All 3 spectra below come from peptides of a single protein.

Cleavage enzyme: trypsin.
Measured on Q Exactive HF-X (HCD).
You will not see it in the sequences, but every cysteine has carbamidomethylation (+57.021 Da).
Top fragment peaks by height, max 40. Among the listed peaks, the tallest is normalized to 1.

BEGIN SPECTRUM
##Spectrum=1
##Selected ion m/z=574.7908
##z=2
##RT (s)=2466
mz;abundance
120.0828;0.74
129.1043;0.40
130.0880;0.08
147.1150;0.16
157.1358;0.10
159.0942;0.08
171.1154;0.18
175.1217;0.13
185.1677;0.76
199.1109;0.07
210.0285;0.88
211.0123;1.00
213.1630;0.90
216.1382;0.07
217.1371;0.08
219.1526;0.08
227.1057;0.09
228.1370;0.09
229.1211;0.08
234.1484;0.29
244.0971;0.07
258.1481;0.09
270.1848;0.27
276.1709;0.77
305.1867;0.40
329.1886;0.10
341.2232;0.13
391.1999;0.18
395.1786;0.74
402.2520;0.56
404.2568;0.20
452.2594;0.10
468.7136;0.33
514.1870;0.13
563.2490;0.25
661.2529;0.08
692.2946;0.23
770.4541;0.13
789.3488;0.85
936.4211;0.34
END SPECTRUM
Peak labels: immonium F = 120.0828; y1 = 175.1217; a2 = 185.1677; internal-PE-CO = 199.1109; b2 = 213.1630; internal-PE = 227.1057; y2 = 276.1709; y3 = 391.1999; y7++ = 395.1786; y8++ = 468.7136; internal-PEGN(+0.98)D = 514.1870; y5 = 563.2490; y6 = 692.2946; y7 = 789.3488; y8 = 936.4211
Assignment: IVFPEGN(+0.98)DTR
P(correct): 0.98

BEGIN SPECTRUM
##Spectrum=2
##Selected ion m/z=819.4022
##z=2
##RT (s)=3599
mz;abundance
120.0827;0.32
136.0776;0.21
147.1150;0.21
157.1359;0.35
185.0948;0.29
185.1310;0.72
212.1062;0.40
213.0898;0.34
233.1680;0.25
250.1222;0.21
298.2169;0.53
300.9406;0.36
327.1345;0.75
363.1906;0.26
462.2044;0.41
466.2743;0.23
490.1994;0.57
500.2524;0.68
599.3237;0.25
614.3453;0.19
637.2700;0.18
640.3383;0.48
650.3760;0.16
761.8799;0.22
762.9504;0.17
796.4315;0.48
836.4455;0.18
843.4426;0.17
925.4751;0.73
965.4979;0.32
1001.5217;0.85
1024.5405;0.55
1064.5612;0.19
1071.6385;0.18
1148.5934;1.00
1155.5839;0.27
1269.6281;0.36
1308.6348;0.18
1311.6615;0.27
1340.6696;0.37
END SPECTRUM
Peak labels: immonium F = 120.0827; immonium Y = 136.0776; y1 = 147.1150; a2 = 185.0948; internal-PN = 212.1062; b2 = 213.0898; b3 = 327.1345; y3 = 363.1906; a4 = 462.2044; b4 = 490.1994; y4 = 500.2524; y5 = 599.3237; b5 = 637.2700; y13++ = 761.8799; y7 = 843.4426; y9 = 1001.5217; y10 = 1148.5934; y11 = 1311.6615
Assignment: DPNYFGTMLVHTDK
P(correct): 0.99

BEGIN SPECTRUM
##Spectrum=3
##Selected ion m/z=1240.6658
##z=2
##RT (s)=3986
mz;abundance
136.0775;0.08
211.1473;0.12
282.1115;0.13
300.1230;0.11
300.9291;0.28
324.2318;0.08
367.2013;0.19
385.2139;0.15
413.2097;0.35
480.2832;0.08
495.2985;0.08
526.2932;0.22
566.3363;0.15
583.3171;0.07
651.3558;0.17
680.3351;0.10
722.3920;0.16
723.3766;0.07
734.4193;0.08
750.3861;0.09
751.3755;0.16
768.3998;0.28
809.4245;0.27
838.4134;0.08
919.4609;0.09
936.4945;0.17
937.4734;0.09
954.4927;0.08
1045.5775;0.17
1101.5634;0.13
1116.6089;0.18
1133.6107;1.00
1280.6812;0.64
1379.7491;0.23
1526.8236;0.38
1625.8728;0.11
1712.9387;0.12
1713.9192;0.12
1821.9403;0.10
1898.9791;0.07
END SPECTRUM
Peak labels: immonium Y = 136.0775; internal-PL = 211.1473; b3-H2O = 282.1115; b3 = 300.1230; internal-PLL = 324.2318; y3 = 367.2013; a4 = 385.2139; b4 = 413.2097; y4 = 480.2832; internal-PLLGN = 495.2985; b5 = 526.2932; internal-PLLGNA = 566.3363; b6 = 583.3171; y6 = 651.3558; b7-NH3 = 680.3351; y7 = 722.3920; b8-H2O = 750.3861; b8-NH3 = 751.3755; b8 = 768.3998; y8 = 809.4245; b9-NH3 = 838.4134; b10-H2O = 936.4945; b10-NH3 = 937.4734; b10 = 954.4927; b11 = 1101.5634; y11 = 1133.6107; y12 = 1280.6812; y13 = 1379.7491; y14 = 1526.8236; y15 = 1625.8728; y16 = 1712.9387
Assignment: DSPLLGNASVFVFPNLSAGNIGYK
P(correct): 0.99

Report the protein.
Phosphate acetyltransferase (pta, A0A1D2L2U4, Brochothrix thermosphacta).

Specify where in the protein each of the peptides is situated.
IVFPEGNDTR (19-28), DPNYFGTMLVHTDK (104-117), DSPLLGNASVFVFPNLSAGNIGYK (254-277).

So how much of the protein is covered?
15% of the protein: 48 of 325 residues.